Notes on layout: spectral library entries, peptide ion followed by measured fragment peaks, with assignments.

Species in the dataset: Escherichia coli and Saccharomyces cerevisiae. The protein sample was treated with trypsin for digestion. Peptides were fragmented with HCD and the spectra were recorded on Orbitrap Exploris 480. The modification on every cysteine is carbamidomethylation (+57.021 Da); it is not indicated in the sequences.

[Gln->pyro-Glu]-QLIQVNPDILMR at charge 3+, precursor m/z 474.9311
131.1179(13)
175.1191(46) (y1+)
183.1131(17)
196.1436(29)
197.1281(43) (a2+)
200.1391(14)
213.0867(19) (PD internal)
214.1556(25) (IQ-CO internal)
224.1391(39)
242.1496(64) (IQ internal)
280.1647(11)
289.1351(16) (y2-NH3+)
306.1594(39) (y2+)
337.2234(41)
338.2098(16) (b3+)
354.2490(25)
355.2328(31) (LIQ internal)
372.7071(31) (y6++)
412.7011(46)
417.2730(10)
417.7766(22)
419.2425(41) (y3+)
465.2820(68)
466.2777(23)
478.3031(12)
483.2883(22)
532.3275(82) (y4+)
564.3511(17)
629.3447(11) (y5-H2O+)
633.3593(11)
647.3553(40) (y5+)
657.3392(19)
678.3981(10)
726.3989(45) (y6-H2O+)
727.3932(22)
744.4069(100) (y6+)
813.4334(15)
869.4158(59)
871.4163(10)
968.4759(10)
ID confidence: confident

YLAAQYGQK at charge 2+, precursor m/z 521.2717
120.0811(3)
123.7159(2)
129.0668(2)
129.1025(7) (y1-H2O+)
130.0862(3) (y1-NH3+)
130.5356(2)
133.1142(1)
136.0757(100) (Imm-Y)
143.0816(2) (AA internal)
147.1131(5) (y1+)
158.6871(2)
185.1288(3) (LA internal)
201.3646(2)
227.3928(2)
235.1192(3)
240.1344(2)
249.1599(67) (a2+)
257.1608(3) (y2-H2O+)
271.1406(6) (AAQ internal)
275.1721(2) (y2+)
277.1546(17) (b2+)
287.1720(2)
315.1695(2) (y3-NH3+)
332.1915(11) (y3+)
348.1906(4) (b3+)
349.1479(2) (QYG internal)
371.0943(2)
495.2549(16) (y4+)
503.2726(2)
605.3091(3)
606.2891(5) (y5-NH3+)
623.3143(6) (y5+)
694.3516(17) (y6+)
726.3867(2)
748.3640(5) (y7-NH3+)
765.3890(55) (y7+)
878.4752(10) (y8+)
ID confidence: confident